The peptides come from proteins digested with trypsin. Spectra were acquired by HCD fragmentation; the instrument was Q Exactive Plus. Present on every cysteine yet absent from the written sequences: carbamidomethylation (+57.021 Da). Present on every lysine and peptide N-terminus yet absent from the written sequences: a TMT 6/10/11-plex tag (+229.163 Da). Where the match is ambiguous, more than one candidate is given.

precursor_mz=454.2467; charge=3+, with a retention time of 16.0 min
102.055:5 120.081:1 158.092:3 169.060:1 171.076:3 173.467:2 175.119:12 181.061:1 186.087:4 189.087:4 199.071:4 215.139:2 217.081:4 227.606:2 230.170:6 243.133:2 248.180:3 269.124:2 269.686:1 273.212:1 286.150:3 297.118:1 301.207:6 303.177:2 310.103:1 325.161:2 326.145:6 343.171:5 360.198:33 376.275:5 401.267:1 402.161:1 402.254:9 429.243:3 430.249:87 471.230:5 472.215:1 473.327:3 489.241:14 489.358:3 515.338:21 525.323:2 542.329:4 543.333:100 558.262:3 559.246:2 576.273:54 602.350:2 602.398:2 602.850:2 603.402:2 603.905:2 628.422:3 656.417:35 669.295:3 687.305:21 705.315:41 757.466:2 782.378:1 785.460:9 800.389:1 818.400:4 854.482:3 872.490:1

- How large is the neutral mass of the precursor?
  Applying (m/z − 1.00728) × 3 yields 1359.718 Da.

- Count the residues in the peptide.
  The peptide is 10 residues long.

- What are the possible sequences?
  1) AEILESEGQR [0.99]

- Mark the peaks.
  175.12 y1, 303.18 y2, 360.20 y3, 489.24 y4, 576.27 y5, 705.32 y6, 818.40 y7, 301.21 b1, 430.25 b2, 543.33 b3, 656.42 b4, 785.46 b5, 872.49 b6, 158.09 y1-NH3, 286.15 y2-NH3, 343.17 y3-NH3, 471.23 y4-H2O, 472.22 y4-NH3, 558.26 y5-H2O, 559.25 y5-NH3, 687.31 y6-H2O, 800.39 y7-H2O, 525.32 b3-H2O, 854.48 b6-H2O, 273.21 a1, 402.25 a2, 515.34 a3, 628.42 a4, 757.47 a5, 186.09 GQ internal, 189.09 ES-CO internal, 199.07 ES-H2O internal, 215.14 EI-CO internal, 217.08 ES internal, 243.13 EI internal, 402.16 SEGQ internal, 102.06 imm E, 230.17 cleaved tag

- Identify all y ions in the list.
  y1, y2, y3, y4, y5, y6 and y7.

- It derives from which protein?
  Prohibitin-like protein (CTHT_0041710, G0SAB8, Chaetomium thermophilum), residues 254 to 263.

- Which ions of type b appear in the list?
  b1, b2, b3, b4, b5 and b6.

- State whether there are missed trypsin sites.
  None.